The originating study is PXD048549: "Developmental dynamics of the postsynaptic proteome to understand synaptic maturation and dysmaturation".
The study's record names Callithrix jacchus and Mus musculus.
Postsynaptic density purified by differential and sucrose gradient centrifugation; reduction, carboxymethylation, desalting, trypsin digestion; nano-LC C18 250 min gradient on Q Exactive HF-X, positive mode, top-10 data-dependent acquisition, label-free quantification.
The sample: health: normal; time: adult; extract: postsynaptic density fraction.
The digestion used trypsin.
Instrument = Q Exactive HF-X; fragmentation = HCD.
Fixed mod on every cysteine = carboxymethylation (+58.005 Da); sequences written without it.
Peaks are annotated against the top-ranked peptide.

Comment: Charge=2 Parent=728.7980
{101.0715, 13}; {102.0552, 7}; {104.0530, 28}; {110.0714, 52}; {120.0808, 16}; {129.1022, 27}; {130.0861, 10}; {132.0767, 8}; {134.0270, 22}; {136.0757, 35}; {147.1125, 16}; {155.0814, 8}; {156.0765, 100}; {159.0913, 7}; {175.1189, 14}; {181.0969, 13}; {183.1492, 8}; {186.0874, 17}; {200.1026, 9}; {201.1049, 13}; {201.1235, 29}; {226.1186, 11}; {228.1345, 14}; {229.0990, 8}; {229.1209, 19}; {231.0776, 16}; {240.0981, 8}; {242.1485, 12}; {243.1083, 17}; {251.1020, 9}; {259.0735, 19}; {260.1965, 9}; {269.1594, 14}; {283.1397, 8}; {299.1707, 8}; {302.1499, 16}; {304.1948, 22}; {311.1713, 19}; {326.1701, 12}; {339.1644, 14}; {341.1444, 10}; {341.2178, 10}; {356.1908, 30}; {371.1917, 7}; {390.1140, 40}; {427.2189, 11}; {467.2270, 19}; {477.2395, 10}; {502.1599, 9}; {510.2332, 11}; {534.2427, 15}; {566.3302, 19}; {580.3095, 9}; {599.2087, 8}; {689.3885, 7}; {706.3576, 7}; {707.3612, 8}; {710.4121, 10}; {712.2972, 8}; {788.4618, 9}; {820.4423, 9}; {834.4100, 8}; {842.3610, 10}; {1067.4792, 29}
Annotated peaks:
156.0765,y1 +H
269.1594,y2 +L
356.1908,y3 +S
566.3302,y5 +PI
842.3610,y7 +DC
1067.4792,y9 +PQ
534.2427,y9(2+)
229.0990,b2 +MP
390.1140,b3 +C
201.1049,a2
341.1444,internal PQD
502.1599,internal CPQD
599.2087,internal PCPQD
712.2972,internal PQDCPI
101.0715,imm(Q)
104.0530,imm(M)
110.0714,imm(H)
Candidate sequences:
1) MPCPQDCPISLH (near certain)
PTMs: only the fixed ones; Precursor mass error: -1.2 ppm; Backbone bonds with an ion: 7 of 11; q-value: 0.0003